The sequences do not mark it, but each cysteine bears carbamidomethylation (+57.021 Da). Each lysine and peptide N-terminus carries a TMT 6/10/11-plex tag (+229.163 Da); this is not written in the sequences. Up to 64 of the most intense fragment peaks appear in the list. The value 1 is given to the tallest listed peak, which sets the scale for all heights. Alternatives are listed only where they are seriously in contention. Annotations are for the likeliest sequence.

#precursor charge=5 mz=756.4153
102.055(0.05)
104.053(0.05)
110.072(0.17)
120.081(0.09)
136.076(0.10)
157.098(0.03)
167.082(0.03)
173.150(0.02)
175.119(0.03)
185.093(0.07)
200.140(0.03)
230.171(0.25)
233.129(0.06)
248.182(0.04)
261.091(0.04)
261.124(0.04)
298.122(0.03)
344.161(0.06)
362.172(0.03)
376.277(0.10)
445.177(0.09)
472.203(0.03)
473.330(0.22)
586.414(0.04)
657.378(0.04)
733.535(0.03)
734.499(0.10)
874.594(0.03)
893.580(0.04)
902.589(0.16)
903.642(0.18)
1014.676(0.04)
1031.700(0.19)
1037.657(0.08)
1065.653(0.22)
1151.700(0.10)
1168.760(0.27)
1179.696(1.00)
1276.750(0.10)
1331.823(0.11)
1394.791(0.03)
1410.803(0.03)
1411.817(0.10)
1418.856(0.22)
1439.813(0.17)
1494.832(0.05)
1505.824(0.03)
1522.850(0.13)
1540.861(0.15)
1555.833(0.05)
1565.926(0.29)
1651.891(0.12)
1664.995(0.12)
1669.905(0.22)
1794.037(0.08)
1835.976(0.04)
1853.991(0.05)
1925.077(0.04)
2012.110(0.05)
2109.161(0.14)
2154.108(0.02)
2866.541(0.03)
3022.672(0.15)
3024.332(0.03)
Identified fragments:
* 376.277 = y1+ +K
* 733.535 = y2+ +K
* 903.642 = y4+ +GL
* 1031.700 = y5+ +Q
* 1168.760 = y6+ +H
* 1331.823 = y7+ +Y
* 1418.856 = y8+ +S
* 1565.926 = y9+ +F
* 1664.995 = y10+ +V
* 1794.037 = y11+ +E
* 1925.077 = y12+ +M
* 2012.110 = y13+ +S
* 2109.161 = y14+ +P
* 734.499 = b2+ +FK
* 902.589 = b4+ +PA
* 1065.653 = b5+ +Y
* 1179.696 = b6+ +N
* 1276.750 = b7+ +P
* 1439.813 = b8+ +Y
* 1540.861 = b9+ +T
* 1669.905 = b10+ +E
* 1853.991 = b12+ +PS
* 1014.676 = y5-NH3+
* 1522.850 = b9-H2O+
* 1651.891 = b10-H2O+
* 1835.976 = b12-H2O+
* 874.594 = a4+
* 1037.657 = a5+
* 1151.700 = a6+
* 1411.817 = a8+
* 157.098 = int PS-CO
* 167.082 = int PS-H2O
* 185.093 = int PS
* 233.129 = int PY-CO
* 261.091 = int ME
* 261.124 = int PY
* 344.161 = int PYT-H2O
* 362.172 = int PYT
* 445.177 = int EPSM
* 102.055 = imm(E)
* 104.053 = imm(M)
* 110.072 = imm(H)
* 120.081 = imm(F)
* 136.076 = imm(Y)
* 230.171 = tag ion
Candidate: FKPAYNPYTEPSMEVFSYHQGLKK
Reliability: secure, 99%
Chemical formula: C166[13C]16H273N35[15N]4O45S
Precursor error: -0.3 ppm
Share of listed intensity explained: 86%
Cleavages seen: 20 of 23
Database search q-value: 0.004
Organism: Homo sapiens
Neutral mass: 3777.040 Da
Stretches of unproven order: F1-K2, P3-A4, G21-L22

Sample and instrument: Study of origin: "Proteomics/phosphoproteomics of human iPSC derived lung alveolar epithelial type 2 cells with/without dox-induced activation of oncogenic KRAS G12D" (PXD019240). This sample is of Homo sapiens origin. Sample details: strain: iPSC line with NKX2-1 GFP and SFTPC tdTomato reporters; material: iPSC-derived alveolar epithelial type 2 cells; genotype: doxycycline-inducible KRAS G12D in AAVS1; extract: whole proteome; tmt mix: doxycycline vs vehicle. Proteolytic enzyme: trypsin. MS instrument: Q Exactive HF-X. These are deconvoluted peaks, so an ion of higher charge, the precursor included, can appear at its 1+ m/z.